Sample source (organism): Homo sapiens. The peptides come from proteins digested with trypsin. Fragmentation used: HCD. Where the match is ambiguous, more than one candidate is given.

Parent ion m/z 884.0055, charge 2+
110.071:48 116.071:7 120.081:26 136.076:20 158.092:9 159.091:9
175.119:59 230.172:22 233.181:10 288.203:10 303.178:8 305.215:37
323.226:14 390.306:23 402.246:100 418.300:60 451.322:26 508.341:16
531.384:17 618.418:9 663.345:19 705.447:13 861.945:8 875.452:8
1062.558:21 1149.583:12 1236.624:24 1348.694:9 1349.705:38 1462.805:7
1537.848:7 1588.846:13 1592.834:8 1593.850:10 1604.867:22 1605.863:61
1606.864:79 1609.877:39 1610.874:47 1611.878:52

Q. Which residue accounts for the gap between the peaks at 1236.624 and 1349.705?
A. The observed gap, 113.081, agrees with the residue mass of leucine or isoleucine (L/I), 113.084.

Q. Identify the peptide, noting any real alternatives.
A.
1. (tmtpro)-LISSPTSFIDVGAR (confidence 99%)

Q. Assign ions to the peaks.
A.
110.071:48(unassigned) 116.071:7(unassigned) 120.081:26(imm(F)) 136.076:20(unassigned) 158.092:9(y1-NH3) 159.091:9(unassigned)
175.119:59(y1) 230.172:22(unassigned) 233.181:10(unassigned) 288.203:10(unassigned) 303.178:8(y3) 305.215:37(intact tag)
323.226:14(unassigned) 390.306:23(a1) 402.246:100(y4) 418.300:60(b1) 451.322:26(unassigned) 508.341:16(unassigned)
531.384:17(b2) 618.418:9(b3) 663.345:19(unassigned) 705.447:13(b4) 861.945:8(unassigned) 875.452:8(unassigned)
1062.558:21(y10) 1149.583:12(y11) 1236.624:24(y12) 1348.694:9(unassigned) 1349.705:38(y13) 1462.805:7(unassigned)
1537.848:7(unassigned) 1588.846:13(unassigned) 1592.834:8(unassigned) 1593.850:10(unassigned) 1604.867:22(unassigned) 1605.863:61(unassigned)
1606.864:79(unassigned) 1609.877:39(unassigned) 1610.874:47(unassigned) 1611.878:52(unassigned)